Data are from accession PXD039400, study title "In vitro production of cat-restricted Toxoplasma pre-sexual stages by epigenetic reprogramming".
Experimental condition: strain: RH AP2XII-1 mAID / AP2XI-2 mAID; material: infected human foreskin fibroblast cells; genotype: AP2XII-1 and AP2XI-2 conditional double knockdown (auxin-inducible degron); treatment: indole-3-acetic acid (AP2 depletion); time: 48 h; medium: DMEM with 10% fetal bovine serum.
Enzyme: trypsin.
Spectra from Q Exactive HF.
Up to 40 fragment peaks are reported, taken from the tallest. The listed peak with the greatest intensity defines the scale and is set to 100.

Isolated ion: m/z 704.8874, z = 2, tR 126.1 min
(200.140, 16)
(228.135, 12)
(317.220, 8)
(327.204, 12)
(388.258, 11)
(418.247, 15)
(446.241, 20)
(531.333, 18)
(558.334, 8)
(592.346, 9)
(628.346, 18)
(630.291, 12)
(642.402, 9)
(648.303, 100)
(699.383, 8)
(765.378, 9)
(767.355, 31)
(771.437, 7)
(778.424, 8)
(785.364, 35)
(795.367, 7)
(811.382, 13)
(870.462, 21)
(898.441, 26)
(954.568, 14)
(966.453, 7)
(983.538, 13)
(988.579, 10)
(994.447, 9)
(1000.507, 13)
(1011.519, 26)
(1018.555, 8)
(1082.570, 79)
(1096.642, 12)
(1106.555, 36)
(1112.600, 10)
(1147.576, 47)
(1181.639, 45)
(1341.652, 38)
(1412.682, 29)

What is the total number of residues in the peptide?
Peptide length = 13 residues.

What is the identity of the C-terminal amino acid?
K = lysine.

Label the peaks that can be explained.
648.30 y6; 785.36 y7 +H; 898.44 y8 +I; 1082.57 y10 +AL; 1181.64 y11 +V; 228.14 b2 +NL; 327.20 b3 +V; 630.29 y6-H2O; 767.36 y7-H2O; 200.14 a2

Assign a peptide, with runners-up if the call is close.
#1 NLVALIHPMDGTK (0.99)

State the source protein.
fructose-bisphosphatase (BN1205_043910, B6KIC4, Toxoplasma gondii), residues 141 to 153.

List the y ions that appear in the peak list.
y6, y7, y8, y10 and y11.